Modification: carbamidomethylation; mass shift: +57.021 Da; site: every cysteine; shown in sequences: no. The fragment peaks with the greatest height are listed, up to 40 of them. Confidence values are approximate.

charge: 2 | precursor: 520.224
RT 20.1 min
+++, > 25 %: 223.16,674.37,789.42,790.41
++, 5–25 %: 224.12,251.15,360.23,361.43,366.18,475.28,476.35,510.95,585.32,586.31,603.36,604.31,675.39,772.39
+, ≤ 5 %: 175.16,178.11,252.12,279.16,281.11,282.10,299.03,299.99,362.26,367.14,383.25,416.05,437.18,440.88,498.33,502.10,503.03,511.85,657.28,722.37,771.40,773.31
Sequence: SYDAQDGQR (firm)
PTMs: none
Chemical formula: C41H62N14O18
Calculated monoisotopic mass: 1038.4367 Da
Intensity explained: 84%
Bonds covered: 6 of 8
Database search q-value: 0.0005
Precursor neutral mass: 1038.433 Da
Annotation: y1 = 175.16; a2 = 223.16; b2 = 251.15; y3 = 360.23; b3 = 366.18; b3 13C = 367.14; b4 = 437.18; y4 = 475.28; y4 13C = 476.35; y5-H2O = 585.32; y5 = 603.36; y5 13C = 604.31; y6-NH3 = 657.28; y6 = 674.37; y6 13C = 675.39; y7-H2O = 771.40; y7-NH3 = 772.39; y7-NH3 13C = 773.31; y7 = 789.42; y7 13C = 790.41

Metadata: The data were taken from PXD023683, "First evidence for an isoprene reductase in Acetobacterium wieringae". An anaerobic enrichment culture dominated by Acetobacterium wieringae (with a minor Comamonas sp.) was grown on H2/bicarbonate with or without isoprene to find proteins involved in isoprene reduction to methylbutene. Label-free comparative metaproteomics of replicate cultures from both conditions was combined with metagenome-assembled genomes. Recorded for this sample: organism: enrichment culture (Acetobacterium wieringae and Comamonas sp.); material: cells; medium: H2/bicarbonate minimal medium; treatment: isoprene; time: 10 days. The protein sample was treated with trypsin for digestion. Mass spectrometer: Orbitrap Fusion Lumos. Fragmentation method: HCD. Fragment tolerance: 0.5 m/z.